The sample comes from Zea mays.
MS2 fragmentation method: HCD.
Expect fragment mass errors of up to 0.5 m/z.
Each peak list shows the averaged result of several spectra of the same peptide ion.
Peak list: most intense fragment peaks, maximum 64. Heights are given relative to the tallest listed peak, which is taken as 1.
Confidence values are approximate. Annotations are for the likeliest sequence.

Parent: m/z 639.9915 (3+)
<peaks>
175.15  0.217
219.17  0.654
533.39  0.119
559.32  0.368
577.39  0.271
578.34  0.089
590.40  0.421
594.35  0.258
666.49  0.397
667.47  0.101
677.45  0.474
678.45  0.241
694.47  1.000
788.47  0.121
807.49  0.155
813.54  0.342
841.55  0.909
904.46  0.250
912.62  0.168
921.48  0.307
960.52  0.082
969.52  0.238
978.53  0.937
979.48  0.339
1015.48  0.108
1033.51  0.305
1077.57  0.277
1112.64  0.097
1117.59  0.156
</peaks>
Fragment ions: b6 694.47; y9 978.53; b7 841.55; y6 677.45; y5 590.40; a6 666.49; y9 M+1 979.48; y8 921.48; y10 1077.57; b5-H2O 577.39; y8-NH3 904.46; y6 M+1 678.45; y1 175.15; a8 912.62; y7-H2O 788.47; y4 533.39; b10 1112.64; y9-H2O 960.52
Putative IDs: {"RHTLSVFVGDESGMINR": "99%"}
Calculated mass: 1916.9527 Da; Share of listed intensity explained: 70%; Bond coverage: 9 of 16